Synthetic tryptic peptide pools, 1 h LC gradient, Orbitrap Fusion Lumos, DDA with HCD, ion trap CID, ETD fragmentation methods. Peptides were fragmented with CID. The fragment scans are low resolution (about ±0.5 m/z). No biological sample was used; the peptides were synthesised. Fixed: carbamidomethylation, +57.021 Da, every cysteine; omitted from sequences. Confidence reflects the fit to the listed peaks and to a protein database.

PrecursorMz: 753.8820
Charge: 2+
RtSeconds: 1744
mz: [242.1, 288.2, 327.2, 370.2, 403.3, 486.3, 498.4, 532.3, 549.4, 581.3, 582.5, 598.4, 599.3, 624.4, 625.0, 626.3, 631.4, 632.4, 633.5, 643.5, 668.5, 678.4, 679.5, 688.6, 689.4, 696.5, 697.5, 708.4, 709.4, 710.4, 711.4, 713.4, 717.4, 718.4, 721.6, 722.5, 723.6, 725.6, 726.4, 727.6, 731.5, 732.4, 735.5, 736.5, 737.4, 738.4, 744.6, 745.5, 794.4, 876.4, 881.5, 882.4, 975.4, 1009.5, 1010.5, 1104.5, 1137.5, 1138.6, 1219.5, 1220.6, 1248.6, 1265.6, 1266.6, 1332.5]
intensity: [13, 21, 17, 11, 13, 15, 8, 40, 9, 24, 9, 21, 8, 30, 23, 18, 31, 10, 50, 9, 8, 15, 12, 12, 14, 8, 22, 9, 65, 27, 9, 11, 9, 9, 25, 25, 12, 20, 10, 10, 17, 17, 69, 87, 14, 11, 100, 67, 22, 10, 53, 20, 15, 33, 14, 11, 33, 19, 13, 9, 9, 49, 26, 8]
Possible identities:
* IQQQQSYVEDLR [secure]
Modified residues: none
Cleavages seen: 11 of 11
Neutral mass: 1505.749 Da
Termini: one end was not made by the enzyme
Assigned peaks:
mz,ion
288.2,y2
403.3,y3
532.3,y4
631.4,y5
794.4,y6
881.5,y7
1009.5,y8
1137.5,y9
1265.6,y10
633.5,y10++
697.5,y11++
242.1,b2
370.2,b3
498.4,b4
626.3,b5
713.4,b6
876.4,b7
975.4,b8
1104.5,b9
1219.5,b10
1332.5,b11
1248.6,y10-NH3
598.4,a5
744.6,precursor-H2O++
632.4,y5 13C
882.4,y7 13C
1010.5,y8 13C
1138.6,y9 13C
1220.6,b10 13C
1266.6,y10 13C